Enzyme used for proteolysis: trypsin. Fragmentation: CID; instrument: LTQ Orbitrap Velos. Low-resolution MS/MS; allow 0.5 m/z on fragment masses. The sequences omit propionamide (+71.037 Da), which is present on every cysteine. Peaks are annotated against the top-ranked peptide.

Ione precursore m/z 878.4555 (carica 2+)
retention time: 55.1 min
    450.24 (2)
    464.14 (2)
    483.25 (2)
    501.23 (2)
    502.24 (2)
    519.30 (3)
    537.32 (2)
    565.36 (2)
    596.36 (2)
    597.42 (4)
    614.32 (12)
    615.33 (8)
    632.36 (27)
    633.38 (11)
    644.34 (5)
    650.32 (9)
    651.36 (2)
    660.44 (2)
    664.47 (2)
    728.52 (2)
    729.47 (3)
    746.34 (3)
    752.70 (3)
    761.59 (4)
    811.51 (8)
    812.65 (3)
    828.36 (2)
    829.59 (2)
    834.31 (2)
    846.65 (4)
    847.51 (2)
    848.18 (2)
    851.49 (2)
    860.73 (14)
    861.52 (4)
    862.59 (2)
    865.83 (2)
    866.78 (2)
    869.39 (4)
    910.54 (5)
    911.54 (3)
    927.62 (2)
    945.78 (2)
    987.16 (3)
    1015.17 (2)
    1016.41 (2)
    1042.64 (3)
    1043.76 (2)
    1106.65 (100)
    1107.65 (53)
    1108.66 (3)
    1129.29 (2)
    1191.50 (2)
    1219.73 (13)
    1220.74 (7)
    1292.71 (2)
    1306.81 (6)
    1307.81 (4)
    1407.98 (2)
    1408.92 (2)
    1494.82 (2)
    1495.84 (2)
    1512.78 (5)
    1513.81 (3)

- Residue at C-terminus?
  K (lysine).

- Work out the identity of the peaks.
  y(5) at 565.36 | y(6) at 664.47 | y(7) at 811.51 | y(8) at 910.54 | y(10) at 1106.65 | y(11) at 1219.73 | y(12) at 1306.81 | y(14)++ at 761.59 | b(4) at 450.24 | b(5) at 537.32 | b(6) at 650.32 | b(12) at 1292.71 | b(14) at 1512.78 | b(5)-H2O at 519.30 | b(6)-H2O at 632.36 | b(7)-H2O at 729.47 | b(8)-NH3 at 829.59 | b(14)-H2O at 1494.82 | b(14)-NH3 at 1495.84 | b(6) isotope at 651.36 | y(7) isotope at 812.65 | y(8) isotope at 911.54 | y(10) isotope at 1107.65 | y(11) isotope at 1220.74 | y(12) isotope at 1307.81 | b(14) isotope at 1513.81

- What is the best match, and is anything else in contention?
  SFNTSLPVVM[Oxidation]VTGYPK (99%)

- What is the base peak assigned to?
  m/z 1106.65 is assigned as y(10), that is, the last 10 residues (PVVMVTGYPK), charge 1+.

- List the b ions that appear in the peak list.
  b4, b5, b6, b12 and b14.

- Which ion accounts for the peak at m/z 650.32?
  m/z 650.32 = b(6); the first 6 residues (SFNTSL), charge 1+.

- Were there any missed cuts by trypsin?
  No.